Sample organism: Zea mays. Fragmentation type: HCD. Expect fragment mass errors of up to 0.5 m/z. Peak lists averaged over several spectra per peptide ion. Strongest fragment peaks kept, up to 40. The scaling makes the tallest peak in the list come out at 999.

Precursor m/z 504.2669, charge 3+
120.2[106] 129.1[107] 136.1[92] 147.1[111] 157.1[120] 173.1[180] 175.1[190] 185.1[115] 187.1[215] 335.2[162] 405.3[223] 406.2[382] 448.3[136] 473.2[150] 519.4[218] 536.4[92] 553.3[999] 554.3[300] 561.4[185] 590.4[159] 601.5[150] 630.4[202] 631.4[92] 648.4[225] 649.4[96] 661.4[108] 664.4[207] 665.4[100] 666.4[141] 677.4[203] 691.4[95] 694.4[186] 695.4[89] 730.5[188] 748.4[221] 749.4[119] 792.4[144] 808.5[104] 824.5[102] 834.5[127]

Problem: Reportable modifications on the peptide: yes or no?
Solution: No, none.

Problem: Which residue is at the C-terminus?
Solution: Lysine, K.

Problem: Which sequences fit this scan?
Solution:
- RFTVGSADSAALSTK	0.99

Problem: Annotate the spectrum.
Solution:
- 120.2: immonium F
- 129.1: a1 or y1-18
- 147.1: y1
- 335.2: y3
- 405.3: b3
- 448.3: y4
- 519.4: y5
- 553.3: y12^2
- 561.4: b5
- 590.4: y6
- 630.4: b6-18
- 648.4: b6
- 649.4: b6 iso1
- 677.4: y7
- 792.4: y8
- 834.5: b8

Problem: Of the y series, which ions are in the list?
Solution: y1, y3, y4, y5, y6, y7, y8 and y12.